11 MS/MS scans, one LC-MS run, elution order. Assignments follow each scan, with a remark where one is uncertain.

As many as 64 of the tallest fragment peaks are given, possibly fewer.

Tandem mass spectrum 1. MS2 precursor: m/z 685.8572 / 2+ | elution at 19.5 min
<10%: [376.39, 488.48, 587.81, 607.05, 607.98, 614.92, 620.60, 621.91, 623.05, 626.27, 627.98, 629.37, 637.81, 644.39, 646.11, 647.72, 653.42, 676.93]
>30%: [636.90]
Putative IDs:
1) [TMT6plex]-EESS[Phospho]PRK[TMT6plex] [very likely]
2) [TMT6plex]-EES[Phospho]SPRK[TMT6plex] [long shot]
PTMs: a TMT 6/10/11-plex tag on the N-terminus, phosphorylation on S4 and a TMT 6/10/11-plex tag on K7 | Calculated mass: 1369.7008 Da | Precursor error: -0.7 ppm | Share of listed intensity explained: 75% | Order not shown by the fragments: E1-S4, P5-K7
Ions assigned (top candidate): 629.37: y3, 644.39: b4-H3PO4, 636.90: parent-H3PO4++, 676.93: parent-H2O++

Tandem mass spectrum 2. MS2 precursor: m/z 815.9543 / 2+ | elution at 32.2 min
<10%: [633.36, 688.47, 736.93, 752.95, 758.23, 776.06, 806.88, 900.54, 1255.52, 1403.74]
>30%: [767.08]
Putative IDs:
1) [TMT6plex]-K[TMT6plex]TET[Phospho]QEK[TMT6plex] [very likely]
2) [TMT6plex]-K[TMT6plex]T[Phospho]ETQEK[TMT6plex] [long shot]
PTMs: a TMT 6/10/11-plex tag on the N-terminus, a TMT 6/10/11-plex tag on K1, phosphorylation on T4 and a TMT 6/10/11-plex tag on K7 | Calculated mass: 1629.8947 Da | Precursor error: -0.4 ppm | Share of listed intensity explained: 89% | Order not shown by the fragments: K1-T2, E3-T4, Q5-E6
Ions assigned (top candidate): 633.36: y3, 688.47: b2, 1255.52: b6, 900.54: b4-H3PO4, 767.08: parent-H3PO4++, 806.88: parent-H2O++

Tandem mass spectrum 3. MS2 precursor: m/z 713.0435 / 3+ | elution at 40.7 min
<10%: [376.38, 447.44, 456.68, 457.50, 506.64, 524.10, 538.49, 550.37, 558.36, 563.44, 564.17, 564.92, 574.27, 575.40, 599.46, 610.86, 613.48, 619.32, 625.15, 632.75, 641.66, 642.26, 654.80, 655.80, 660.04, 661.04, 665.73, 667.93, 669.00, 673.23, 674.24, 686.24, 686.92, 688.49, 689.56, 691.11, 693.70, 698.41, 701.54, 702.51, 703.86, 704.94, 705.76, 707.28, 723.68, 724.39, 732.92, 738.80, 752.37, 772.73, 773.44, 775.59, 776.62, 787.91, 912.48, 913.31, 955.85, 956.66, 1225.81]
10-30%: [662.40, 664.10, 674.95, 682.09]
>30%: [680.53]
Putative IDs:
1) [TMT6plex]-RTS[Phospho]TQENVHLSQAK[TMT6plex] [toss-up]
2) [TMT6plex]-RT[Phospho]STQENVHLSQAK[TMT6plex] [long shot]
3) [TMT6plex]-RTST[Phospho]QENVHLSQAK[TMT6plex] [long shot]
Protein match: Membrane-bound glycerophospholipid O-acyltransferase 2 (Mboat2, Q8R3I2) | Residues: 470-483
Ions assigned (top candidate): 447.44: y2, 575.40: y3, 662.40: y4, 775.59: y5, 912.48: y6, 613.48: b8++, 682.09: b9++, 632.75: b9-H3PO4++, 689.56: b10-H3PO4++, 680.53: parent-H3PO4+++, 707.28: parent-H2O+++, 776.62: y5 13C, 913.31: y6 13C

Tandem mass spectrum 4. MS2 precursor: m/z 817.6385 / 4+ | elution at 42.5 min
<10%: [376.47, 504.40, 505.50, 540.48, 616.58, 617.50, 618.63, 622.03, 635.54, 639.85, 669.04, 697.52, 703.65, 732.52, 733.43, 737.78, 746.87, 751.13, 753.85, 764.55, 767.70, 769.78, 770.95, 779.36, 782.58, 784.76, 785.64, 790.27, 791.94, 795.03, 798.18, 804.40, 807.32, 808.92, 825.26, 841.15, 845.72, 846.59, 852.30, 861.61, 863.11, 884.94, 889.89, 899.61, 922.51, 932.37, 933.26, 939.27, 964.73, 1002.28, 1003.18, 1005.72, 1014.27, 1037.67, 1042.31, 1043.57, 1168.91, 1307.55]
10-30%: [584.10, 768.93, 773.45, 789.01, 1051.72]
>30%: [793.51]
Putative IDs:
1) [TMT6plex]-RRTQS[Phospho]S[Phospho]GQDGRPQEEPHAEDLQK[TMT6plex] [toss-up]
2) [TMT6plex]-RRT[Phospho]QSS[Phospho]GQDGRPQEEPHAEDLQK[TMT6plex] [long shot]
3) [TMT6plex]-RRT[Phospho]QS[Phospho]SGQDGRPQEEPHAEDLQK[TMT6plex] [long shot]
Protein match: Phosphatidylinositol 4-phosphate 5-kinase type-1 gamma (Pip5k1c, O70161) | Residues: 550-572
Ions assigned (top candidate): 376.47: y1, 617.50: y3, 732.52: y4, 861.61: y5, 584.10: y8++, 622.03: y14+++, 922.51: b13++, 773.45: b17-H2O+++, 1051.72: b15++ or y7-H2O, 793.51: parent-H3PO4++++, 618.63: y3 13C, 733.43: y4 13C

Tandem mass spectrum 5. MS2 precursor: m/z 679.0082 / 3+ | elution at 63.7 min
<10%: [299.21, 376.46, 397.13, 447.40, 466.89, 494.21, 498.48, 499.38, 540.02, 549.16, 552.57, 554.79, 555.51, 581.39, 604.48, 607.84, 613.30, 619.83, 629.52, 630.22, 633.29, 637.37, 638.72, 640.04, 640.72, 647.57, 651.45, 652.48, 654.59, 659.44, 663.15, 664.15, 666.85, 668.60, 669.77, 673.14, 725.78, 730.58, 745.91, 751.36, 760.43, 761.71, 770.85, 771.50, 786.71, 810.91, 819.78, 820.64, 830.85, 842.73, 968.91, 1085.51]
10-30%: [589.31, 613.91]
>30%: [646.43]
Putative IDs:
1) [TMT6plex]-S[Phospho]PGEAK[TMT6plex]S[Phospho]PSEAK[TMT6plex] [near certain]
PTMs: a TMT 6/10/11-plex tag on the N-terminus, phosphorylation on S1, a TMT 6/10/11-plex tag on K6, phosphorylation on S7 and a TMT 6/10/11-plex tag on K12 | Calculated mass: 2034.0044 Da | Precursor error: -0.8 ppm | Share of listed intensity explained: 57% | Protein match: Neurofilament heavy polypeptide (Nefh, P19246) | Order not shown by the fragments: G3-K6, P8-K12
Ions assigned: 760.43: y5, 819.78: y11++, 397.13: b1, 494.21: b2, 554.79: b6++, 770.85: y11-H3PO4++, 589.31: b7-H3PO4++, 646.43: parent-H3PO4+++

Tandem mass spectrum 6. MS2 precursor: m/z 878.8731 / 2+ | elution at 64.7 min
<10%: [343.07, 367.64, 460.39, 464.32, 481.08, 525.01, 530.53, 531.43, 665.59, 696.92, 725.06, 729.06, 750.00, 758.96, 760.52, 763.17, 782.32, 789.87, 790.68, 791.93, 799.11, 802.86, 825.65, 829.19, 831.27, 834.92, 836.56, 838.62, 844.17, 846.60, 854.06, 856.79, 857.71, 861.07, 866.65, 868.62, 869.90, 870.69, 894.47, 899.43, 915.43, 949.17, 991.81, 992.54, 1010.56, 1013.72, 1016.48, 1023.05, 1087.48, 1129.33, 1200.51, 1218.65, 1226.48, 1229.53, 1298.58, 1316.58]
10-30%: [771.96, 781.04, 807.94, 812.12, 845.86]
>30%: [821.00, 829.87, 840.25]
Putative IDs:
1) [TMT6plex]-ETAPTS[Phospho]TYSS[Phospho]PAR [toss-up]
2) [TMT6plex]-ETAPTS[Phospho]TYS[Phospho]SPAR [long shot]
3) [TMT6plex]-ETAPT[Phospho]STYSS[Phospho]PAR [long shot]
4) [TMT6plex]-ETAPTS[Phospho]TY[Phospho]SSPAR [long shot]
Ions assigned (top candidate): 343.07: y3, 1226.48: y10, 531.43: b3, 844.17: y7-NH3, 899.43: b7-H3PO4, 1229.53: b9-H2O, 1316.58: b10-H3PO4, 829.87: parent-H3PO4++, 869.90: parent-H2O++

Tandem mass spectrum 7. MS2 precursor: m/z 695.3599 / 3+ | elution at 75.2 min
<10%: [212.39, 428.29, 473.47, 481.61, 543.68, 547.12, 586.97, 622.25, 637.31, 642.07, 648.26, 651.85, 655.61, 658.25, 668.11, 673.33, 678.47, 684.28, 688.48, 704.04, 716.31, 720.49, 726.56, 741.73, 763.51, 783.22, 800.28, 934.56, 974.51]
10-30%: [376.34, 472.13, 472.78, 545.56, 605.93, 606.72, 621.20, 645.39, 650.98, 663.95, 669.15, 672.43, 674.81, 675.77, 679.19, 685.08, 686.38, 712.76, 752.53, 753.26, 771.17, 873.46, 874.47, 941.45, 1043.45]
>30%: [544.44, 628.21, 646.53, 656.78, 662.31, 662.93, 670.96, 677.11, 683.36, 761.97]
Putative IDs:
1) [TMT6plex]-SK[TMT6plex]TS[Phospho]PVASGSTS[Phospho]K[TMT6plex] [long shot]
2) [TMT6plex]-SK[TMT6plex]TSPVAS[Phospho]GSTS[Phospho]K[TMT6plex] [long shot]
Ions assigned (top candidate): 376.34: y1, 655.61: y10++, 677.11: b9++, 656.78: y11-H3PO4++, 941.45: b5-H3PO4, 628.21: b9-H3PO4++, 646.53: a2, 662.93: parent-H3PO4+++

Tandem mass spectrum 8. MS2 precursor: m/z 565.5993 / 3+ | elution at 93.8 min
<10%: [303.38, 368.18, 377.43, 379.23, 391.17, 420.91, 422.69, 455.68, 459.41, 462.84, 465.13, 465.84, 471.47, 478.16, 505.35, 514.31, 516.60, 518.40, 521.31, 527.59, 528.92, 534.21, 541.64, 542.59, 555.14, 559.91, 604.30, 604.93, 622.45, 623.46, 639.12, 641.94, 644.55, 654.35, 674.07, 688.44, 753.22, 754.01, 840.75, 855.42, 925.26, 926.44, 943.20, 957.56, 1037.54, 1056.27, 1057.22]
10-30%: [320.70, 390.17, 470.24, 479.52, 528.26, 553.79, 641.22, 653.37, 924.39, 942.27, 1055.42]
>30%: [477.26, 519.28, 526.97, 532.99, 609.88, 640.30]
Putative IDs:
1) [TMT6plex]-TLS[Phospho]DESIYSSQR [likely]
2) [TMT6plex]-T[Phospho]LSDESIYSSQR [long shot]
Protein match: Signal-induced proliferation-associated 1-like protein 1 (Sipa1l1, Q8C0T5) | Residues: 1562-1573
Ions assigned (top candidate): 390.17: y3, 477.26: y4, 640.30: y5, 320.70: y5++, 420.91: y7++, 855.42: b5, 942.27: b6, 1055.42: b7, 528.26: b7++, 609.88: b8++, 653.37: b9++, 924.39: b6-H2O, 422.69: b6-H3PO4++, 957.56: b7-H3PO4, 479.52: b7-H3PO4++, 519.28: b7-H2O++, 604.30: b9-H3PO4++, 532.99: parent-H3PO4+++, 391.17: y3 13C, 478.16: y4 13C, 641.22: y5 13C, 925.26: b6-H2O 13C, 943.20: b6 13C, 1056.27: b7 13C

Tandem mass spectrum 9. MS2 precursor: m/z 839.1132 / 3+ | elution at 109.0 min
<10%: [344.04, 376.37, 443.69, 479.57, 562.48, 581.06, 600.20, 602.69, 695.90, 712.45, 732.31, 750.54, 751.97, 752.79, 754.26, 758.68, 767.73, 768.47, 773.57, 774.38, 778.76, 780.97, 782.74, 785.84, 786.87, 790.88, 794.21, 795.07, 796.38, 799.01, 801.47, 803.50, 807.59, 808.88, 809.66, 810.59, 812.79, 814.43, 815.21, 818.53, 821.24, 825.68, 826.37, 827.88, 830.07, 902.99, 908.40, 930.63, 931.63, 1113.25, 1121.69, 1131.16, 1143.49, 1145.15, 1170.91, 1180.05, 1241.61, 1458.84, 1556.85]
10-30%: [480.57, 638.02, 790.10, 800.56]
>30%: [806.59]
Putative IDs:
1) [TMT6plex]-NLTSSS[Phospho]LNDISDK[TMT6plex]PEK[TMT6plex] [toss-up]
2) [TMT6plex]-NLTS[Phospho]SSLNDISDK[TMT6plex]PEK[TMT6plex] [long shot]
3) [TMT6plex]-NLTSS[Phospho]SLNDISDK[TMT6plex]PEK[TMT6plex] [long shot]
Protein match: Electrogenic sodium bicarbonate cotransporter 1 (Slc4a4, O88343) | Residues: 252-267
Ions assigned (top candidate): 376.37: y1, 602.69: y3, 480.57: y4++, 638.02: y7++, 1241.61: b9, 1556.85: b12, 1458.84: b12-H3PO4, 806.59: parent-H3PO4+++

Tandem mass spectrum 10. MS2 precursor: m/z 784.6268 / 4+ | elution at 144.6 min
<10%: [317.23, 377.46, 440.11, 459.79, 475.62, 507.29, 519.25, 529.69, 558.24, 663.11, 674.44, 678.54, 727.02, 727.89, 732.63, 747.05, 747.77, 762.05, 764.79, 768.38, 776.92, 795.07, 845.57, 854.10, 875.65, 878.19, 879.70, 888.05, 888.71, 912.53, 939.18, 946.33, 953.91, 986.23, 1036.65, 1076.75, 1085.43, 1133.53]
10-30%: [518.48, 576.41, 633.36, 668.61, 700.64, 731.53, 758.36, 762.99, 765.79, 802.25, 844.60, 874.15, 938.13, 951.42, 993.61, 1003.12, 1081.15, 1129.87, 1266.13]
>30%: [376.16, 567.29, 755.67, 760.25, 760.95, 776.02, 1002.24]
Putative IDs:
1) [TMT6plex]-TTSFAES[Phospho]C[Carbamidomethyl]K[TMT6plex]PVQQPSAFGS[Phospho]MK[TMT6plex] [long shot]
2) [TMT6plex]-TTS[Phospho]FAESC[Carbamidomethyl]K[TMT6plex]PVQQPSAFGS[Phospho]MK[TMT6plex] [long shot]
3) [TMT6plex]-TT[Phospho]SFAESC[Carbamidomethyl]K[TMT6plex]PVQQPSAFGS[Phospho]MK[TMT6plex] [long shot]
4) [TMT6plex]-T[Phospho]TSFAESC[Carbamidomethyl]K[TMT6plex]PVQQPSAFGS[Phospho]MK[TMT6plex] [long shot]
Protein match: Glycogen synthase kinase-3 beta (Gsk3b, Q9WV60) | Residues: 7-27
Ions assigned (top candidate): 376.16: y1, 507.29: y2, 674.44: y3, 731.53: y4, 1036.65: y7, 1133.53: y8, 567.29: y8++, 776.02: b9++, 874.15: b11++, 938.13: b12++, 1002.24: b13++, 1129.87: b16++, 576.41: y3-H3PO4, 633.36: y4-H3PO4, 317.23: y4-H3PO4++, 727.02: b9-H3PO4++, 1266.13: b19-H3PO4++, 760.25: parent-H3PO4++++, 732.63: y4 13C

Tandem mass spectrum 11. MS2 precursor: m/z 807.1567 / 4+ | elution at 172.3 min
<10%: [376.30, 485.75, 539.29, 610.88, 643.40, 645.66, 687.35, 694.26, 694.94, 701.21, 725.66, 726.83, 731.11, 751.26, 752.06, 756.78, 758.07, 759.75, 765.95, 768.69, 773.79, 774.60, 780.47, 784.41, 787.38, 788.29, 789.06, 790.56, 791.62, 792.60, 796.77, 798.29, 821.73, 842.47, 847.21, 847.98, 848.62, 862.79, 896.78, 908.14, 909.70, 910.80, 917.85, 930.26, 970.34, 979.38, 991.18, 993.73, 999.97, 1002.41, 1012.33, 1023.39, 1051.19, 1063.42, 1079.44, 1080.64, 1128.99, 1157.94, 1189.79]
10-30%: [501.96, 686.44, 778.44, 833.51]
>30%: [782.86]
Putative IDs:
1) [TMT6plex]-GIGGMK[TMT6plex]PSMS[Phospho]DTNLAEAGHFFYK[TMT6plex] [toss-up]
2) [TMT6plex]-GIGGMK[TMT6plex]PS[Phospho]MSDTNLAEAGHFFYK[TMT6plex] [long shot]
3) [TMT6plex]-GIGGMK[TMT6plex]PSMSDT[Phospho]NLAEAGHFFYK[TMT6plex] [long shot]
Protein match: Protein piccolo (Pclo, Q9QYX7) | Residues: 2915-2937
Ions assigned (top candidate): 376.30: y1, 539.29: y2, 686.44: y3, 833.51: y4, 485.75: y5++, 501.96: b6++, 908.14: b13++, 1128.99: b18++, 1051.19: b17-H3PO4++, 782.86: parent-H3PO4++++, 687.35: y3 13C

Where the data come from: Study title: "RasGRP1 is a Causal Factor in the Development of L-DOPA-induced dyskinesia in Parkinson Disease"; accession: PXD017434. Sampled organism(s): Mus musculus. The sample: material: striatum; treatment: L-DOPA; extract: phosphopeptide enrichment (Fe-NTA). Proteins were subjected to digestion with trypsin. Mass spectrometer: Orbitrap Fusion. Fragmentation method: CID. Fragments were measured at unit resolution, so match them within 0.5 m/z.